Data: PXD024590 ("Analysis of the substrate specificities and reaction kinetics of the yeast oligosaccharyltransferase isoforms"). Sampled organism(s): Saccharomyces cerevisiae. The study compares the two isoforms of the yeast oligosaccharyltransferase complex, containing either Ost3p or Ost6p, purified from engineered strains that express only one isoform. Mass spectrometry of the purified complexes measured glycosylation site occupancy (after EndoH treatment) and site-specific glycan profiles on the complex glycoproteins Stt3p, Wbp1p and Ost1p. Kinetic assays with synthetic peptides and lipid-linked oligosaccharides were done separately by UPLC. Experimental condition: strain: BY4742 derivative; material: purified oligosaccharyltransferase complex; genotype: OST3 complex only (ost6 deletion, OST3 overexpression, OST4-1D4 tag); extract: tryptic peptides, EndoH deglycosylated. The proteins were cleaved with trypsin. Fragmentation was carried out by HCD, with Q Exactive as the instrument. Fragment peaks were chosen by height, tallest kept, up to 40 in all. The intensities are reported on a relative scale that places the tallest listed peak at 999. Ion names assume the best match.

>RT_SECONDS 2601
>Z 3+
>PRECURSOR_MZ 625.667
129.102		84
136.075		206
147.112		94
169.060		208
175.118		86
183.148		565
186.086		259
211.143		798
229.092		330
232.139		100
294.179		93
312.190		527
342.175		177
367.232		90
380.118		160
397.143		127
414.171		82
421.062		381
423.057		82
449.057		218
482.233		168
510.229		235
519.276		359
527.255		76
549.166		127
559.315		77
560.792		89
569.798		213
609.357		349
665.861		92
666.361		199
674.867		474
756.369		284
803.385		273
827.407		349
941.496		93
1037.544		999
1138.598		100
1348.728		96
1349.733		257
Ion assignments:
* 169.060 = b2-NH3
* 175.118 = y1
* 183.148 = int(IP-CO)
* 186.086 = b2
* 211.143 = int(IP)
* 229.092 = int(NN)
* 294.179 = int(PLT-H2O)
* 312.190 = int(PLT)
* 342.175 = int(NNI)
* 397.143 = b4-NH3
* 414.171 = b4
* 510.229 = b5-NH3
* 519.276 = y9^2
* 527.255 = b5
* 560.792 = y10-H2O^2
* 569.798 = y10^2
* 665.861 = y12-H2O^2
* 674.867 = y12^2
* 756.369 = y6
* 827.407 = y7
* 1037.544 = y9
* 1138.598 = y10
* 1348.728 = y12
Peptide call: GQNNIPLTPLATNTHQR
How sure: very strong, 99%
Modifications: none; Calculated mass: 1873.9759 Da; Source protein: Serine/threonine-protein kinase KIN2 (KIN2, P13186); Location: 1024-1040; Measured neutral mass: 1873.979 Da; Order taken from the database: G1-Q2, P6-L7, P9-L10, T12-Q16